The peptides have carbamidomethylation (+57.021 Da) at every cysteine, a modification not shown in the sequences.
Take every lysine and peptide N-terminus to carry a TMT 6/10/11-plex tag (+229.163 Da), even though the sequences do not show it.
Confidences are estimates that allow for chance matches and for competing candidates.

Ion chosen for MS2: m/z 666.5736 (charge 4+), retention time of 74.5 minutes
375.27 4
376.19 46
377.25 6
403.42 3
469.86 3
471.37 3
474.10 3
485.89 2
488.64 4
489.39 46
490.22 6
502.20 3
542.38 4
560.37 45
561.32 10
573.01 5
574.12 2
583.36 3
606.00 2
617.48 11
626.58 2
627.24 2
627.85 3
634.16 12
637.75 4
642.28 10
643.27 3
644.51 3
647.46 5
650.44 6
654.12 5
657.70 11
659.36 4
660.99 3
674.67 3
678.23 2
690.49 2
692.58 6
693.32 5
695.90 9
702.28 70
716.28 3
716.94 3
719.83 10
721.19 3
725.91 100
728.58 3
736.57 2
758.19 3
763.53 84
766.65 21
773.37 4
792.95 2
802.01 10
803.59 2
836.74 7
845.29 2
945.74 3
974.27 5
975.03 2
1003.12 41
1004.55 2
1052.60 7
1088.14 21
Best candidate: NHPGSDTS(ph)PEAEASSGGGGVALK 85%; or NHPGSDTSPEAEAS(ph)SGGGGVALK 5%
Modified residues: phosphorylation on S8
Calculated monoisotopic mass: 2662.2641 Da
Precursor error: +0.4 ppm
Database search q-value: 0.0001
Protein's organism: Mus musculus
Measured neutral mass: 2662.265 Da
Identified fragments (first sequence): 376.19 -> y1, 489.39 -> y2, 560.37 -> y3, 659.36 -> y4, 773.37 -> y6, 702.28 -> b11²⁺, 766.65 -> b12²⁺, 802.01 -> b13²⁺, 1003.12 -> b19²⁺, 1052.60 -> b20²⁺, 1088.14 -> b21²⁺, 617.48 -> b10-H3PO4²⁺, 642.28 -> p-H3PO4⁴⁺, 377.25 -> y1 13C, 490.22 -> y2 13C

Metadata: Organism: Mus musculus. Digestion was done with trypsin. Tandem mass spectra were obtained on Orbitrap Fusion by means of CID fragmentation. Expect fragment mass errors of up to 0.5 m/z.